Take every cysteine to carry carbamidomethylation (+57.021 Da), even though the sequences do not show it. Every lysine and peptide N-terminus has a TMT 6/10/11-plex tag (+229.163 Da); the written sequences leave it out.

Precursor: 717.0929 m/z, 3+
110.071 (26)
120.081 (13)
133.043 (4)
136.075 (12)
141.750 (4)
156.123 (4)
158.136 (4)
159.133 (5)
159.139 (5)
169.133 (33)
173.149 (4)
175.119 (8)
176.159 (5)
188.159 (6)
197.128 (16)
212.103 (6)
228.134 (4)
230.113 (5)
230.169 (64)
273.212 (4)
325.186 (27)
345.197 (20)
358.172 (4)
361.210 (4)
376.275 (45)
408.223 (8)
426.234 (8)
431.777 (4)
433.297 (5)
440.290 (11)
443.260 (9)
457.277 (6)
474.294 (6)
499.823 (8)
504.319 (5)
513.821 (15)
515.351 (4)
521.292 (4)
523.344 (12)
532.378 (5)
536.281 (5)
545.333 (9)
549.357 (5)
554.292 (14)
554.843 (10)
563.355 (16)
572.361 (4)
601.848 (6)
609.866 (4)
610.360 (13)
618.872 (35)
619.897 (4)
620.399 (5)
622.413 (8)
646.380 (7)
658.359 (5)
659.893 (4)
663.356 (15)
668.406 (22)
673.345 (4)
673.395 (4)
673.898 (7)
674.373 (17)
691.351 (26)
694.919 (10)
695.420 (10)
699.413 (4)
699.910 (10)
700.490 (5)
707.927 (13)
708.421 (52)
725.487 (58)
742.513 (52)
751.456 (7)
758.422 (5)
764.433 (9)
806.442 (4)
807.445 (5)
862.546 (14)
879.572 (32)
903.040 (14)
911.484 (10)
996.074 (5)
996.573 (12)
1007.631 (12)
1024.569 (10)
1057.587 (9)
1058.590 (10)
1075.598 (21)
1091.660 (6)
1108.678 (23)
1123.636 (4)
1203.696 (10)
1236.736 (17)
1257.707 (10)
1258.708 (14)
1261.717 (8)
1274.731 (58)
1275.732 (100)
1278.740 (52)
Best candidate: DPNKLVLCEVFK
Chance of being right: 99%
PTMs: only the fixed ones
Formula: C90[13C]12H168N19[15N]3O25S
Calculated mass: 2148.2585 Da
Intensity explained: 22%
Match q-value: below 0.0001
Organism: Mus musculus
Neutral mass: 2148.257 Da
Order not shown by the fragments: P2-K4
Peak assignments: 230.169 = intact tag, 376.275 = y1, 1108.678 = b6-NH3, 345.197 = b1, 563.355 = b6^2, 513.821 = b5^2, 903.040 = y11^2, 120.081 = immonium F, 523.344 = y2, 699.910 = b8^2, 1024.569 = y6, 911.484 = y5, 554.843 = b6-NH3^2, 764.433 = b9^2, 622.413 = y3, 751.456 = y4, 457.277 = b4^2, 620.399 = b7^2 isotope, 1123.636 = y7, 133.043 = immonium C(cam), 619.897 = b7^2

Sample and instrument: Species: Mus musculus. Experimental condition: strain: C57BL/6N; sex: male and female mixed in TMT set. Enzyme: trypsin. For these measurements the instrument was Orbitrap Exploris 240 and fragmentation was done by HCD.